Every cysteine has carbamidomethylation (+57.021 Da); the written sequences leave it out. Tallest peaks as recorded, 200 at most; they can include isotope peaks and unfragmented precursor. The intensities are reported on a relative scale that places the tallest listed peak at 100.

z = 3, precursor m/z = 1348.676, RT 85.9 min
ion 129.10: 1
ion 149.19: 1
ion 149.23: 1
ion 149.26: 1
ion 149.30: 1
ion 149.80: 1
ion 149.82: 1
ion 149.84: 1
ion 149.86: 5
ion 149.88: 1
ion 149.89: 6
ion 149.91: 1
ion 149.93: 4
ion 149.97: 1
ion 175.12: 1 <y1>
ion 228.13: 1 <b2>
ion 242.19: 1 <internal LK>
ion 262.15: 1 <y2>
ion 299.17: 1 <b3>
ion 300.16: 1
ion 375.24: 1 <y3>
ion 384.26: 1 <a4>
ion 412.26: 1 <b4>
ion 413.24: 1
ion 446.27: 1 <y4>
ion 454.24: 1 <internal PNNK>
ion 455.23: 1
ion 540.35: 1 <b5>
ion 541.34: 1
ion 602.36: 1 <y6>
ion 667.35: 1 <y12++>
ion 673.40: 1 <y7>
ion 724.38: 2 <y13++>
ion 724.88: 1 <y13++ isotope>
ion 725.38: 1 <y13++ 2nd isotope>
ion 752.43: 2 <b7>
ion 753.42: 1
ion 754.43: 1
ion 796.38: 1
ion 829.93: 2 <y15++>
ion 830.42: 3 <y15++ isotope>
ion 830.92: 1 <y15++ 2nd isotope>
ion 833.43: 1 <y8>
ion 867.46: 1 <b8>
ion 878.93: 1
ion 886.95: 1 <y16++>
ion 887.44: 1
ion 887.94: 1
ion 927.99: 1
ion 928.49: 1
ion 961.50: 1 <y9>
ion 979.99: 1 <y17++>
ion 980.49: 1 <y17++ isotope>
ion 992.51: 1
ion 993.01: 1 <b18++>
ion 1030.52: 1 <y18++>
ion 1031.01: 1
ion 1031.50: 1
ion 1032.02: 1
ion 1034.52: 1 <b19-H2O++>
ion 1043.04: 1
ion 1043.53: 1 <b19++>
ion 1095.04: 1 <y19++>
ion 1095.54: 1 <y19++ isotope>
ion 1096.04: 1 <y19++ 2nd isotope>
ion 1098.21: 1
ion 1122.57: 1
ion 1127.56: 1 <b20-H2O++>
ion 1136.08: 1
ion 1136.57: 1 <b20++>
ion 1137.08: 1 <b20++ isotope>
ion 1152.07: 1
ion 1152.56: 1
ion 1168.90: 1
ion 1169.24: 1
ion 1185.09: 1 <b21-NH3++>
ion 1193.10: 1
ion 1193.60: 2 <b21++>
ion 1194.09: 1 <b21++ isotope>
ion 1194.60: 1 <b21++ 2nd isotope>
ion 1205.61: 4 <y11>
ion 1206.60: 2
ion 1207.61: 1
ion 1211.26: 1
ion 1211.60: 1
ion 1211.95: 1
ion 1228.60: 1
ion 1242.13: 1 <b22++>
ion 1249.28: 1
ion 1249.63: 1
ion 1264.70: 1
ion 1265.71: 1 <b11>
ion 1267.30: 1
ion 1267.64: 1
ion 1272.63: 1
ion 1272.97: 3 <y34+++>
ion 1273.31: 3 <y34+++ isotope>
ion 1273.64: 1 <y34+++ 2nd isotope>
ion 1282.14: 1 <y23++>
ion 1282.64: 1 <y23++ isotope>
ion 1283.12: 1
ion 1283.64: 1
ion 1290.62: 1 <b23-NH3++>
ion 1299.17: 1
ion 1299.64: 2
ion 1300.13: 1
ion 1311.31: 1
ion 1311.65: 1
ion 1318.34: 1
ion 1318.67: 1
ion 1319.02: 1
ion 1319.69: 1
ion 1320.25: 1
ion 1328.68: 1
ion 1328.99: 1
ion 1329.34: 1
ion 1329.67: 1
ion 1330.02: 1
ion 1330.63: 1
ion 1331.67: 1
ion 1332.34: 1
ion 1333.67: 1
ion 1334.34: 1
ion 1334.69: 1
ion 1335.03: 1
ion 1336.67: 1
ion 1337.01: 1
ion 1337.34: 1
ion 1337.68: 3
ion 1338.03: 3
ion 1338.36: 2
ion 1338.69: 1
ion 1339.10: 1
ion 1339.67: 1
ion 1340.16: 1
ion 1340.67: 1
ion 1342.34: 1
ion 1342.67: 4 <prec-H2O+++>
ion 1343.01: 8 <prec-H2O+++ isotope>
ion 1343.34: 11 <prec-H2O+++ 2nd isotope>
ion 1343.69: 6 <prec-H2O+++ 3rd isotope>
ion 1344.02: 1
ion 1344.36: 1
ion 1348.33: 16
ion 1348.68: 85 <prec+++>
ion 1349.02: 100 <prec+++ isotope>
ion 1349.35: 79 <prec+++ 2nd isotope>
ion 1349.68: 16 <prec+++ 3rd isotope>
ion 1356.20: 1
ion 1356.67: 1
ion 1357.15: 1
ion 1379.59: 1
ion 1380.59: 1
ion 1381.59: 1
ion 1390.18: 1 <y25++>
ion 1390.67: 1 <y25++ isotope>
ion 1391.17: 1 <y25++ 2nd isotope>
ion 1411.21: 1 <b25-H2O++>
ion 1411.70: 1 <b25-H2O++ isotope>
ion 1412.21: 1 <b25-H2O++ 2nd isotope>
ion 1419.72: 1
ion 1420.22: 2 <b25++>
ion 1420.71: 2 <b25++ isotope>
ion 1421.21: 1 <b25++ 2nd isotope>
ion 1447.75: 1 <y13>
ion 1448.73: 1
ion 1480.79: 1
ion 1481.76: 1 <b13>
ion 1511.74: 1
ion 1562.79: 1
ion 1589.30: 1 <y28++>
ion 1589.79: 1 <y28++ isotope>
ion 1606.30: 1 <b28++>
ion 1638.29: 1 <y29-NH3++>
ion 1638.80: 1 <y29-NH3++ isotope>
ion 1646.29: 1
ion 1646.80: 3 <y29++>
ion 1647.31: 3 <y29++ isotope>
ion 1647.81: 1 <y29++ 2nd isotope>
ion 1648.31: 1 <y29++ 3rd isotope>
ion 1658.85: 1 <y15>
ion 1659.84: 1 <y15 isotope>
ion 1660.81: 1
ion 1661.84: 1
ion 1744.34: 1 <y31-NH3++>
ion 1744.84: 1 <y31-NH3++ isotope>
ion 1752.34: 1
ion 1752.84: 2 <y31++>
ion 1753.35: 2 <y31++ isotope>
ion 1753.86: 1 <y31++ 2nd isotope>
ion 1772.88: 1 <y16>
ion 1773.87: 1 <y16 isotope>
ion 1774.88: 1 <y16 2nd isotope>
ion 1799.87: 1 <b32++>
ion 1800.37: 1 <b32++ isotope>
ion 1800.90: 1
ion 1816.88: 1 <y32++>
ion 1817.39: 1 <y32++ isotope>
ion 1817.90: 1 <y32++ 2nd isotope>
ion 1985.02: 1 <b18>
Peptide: LNALKPDN[Deamidated]RIESEGGFIETWNPNNKPFQCAGVALSR, 95%
PTMs: deamidation on N8 | Formula: C177H275N51O56S | Bonds covered: 25 of 35 | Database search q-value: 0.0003

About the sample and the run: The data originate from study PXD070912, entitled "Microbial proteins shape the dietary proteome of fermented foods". Sample details: material: tempeh; extract: SDS lysate, S-Trap tryptic peptides. Enzyme: trypsin. Acquisition details: instrument Orbitrap Exploris 480, fragmentation HCD.